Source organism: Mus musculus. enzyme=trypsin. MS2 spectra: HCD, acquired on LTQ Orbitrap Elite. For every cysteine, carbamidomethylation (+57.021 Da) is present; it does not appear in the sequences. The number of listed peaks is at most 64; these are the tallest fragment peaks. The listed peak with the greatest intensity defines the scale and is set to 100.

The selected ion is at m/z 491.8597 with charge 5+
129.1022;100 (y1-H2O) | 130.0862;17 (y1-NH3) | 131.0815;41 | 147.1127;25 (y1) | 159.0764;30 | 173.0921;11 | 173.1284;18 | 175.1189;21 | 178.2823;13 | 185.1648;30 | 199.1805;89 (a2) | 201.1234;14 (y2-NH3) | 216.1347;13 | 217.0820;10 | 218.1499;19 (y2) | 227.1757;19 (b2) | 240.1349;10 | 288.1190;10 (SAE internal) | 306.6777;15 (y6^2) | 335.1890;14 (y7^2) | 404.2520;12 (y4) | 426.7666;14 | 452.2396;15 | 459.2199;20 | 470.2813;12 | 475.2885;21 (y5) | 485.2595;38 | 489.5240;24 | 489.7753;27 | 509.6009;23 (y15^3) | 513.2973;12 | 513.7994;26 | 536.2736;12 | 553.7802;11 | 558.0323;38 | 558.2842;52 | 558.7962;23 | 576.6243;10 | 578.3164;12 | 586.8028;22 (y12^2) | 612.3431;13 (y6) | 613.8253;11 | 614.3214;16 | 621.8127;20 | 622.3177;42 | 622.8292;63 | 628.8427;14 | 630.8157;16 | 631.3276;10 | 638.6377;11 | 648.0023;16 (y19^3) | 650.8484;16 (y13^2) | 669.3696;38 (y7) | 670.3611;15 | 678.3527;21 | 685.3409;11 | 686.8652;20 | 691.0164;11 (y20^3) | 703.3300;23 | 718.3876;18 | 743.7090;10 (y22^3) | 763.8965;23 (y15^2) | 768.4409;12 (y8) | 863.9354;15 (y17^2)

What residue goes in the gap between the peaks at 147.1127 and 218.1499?
The gap comes to 71.0372. The residue that fits is alanine (A), residue mass 71.0371.

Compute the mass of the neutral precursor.
2454.262 Da, which is the difference m/z − 1.00728 multiplied by 5.

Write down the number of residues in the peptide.
The peptide has 24 residues.

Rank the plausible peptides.
  LLSAESKAEPEKSSETVGHASVAK (99%)

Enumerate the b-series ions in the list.
b2.